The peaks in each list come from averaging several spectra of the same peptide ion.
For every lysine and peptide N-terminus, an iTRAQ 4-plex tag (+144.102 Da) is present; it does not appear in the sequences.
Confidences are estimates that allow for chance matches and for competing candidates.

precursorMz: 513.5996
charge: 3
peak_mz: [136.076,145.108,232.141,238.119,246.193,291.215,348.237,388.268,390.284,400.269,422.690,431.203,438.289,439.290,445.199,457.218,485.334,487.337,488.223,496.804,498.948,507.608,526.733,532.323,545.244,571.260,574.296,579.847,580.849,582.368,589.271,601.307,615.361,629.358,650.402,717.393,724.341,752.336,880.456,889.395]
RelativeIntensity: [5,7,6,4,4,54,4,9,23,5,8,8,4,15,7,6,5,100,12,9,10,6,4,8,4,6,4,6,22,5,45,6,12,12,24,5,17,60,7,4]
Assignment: DNTNYHYPVK (near certain, 99%)
Mods: only the fixed ones; Intensity explained: 65%; Backbone bonds with an ion: 6 of 9; Order not shown by the fragments: D1-N4
Annotated peaks: 291.22 = y1; 390.28 = y2; 487.34 = y3; 650.40 = y4; 589.27 = b4; 752.34 = b5; 889.40 = b6; 445.20 = b6²⁺; 526.73 = b7²⁺; 457.22 = b3-H2O; 571.26 = b4-H2O; 232.14 = a1; 724.34 = a5; 136.08 = imm(Y); 145.11 = intact tag

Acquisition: The biological source of the sample is Plasmodium falciparum. Spectra were acquired by HCD fragmentation.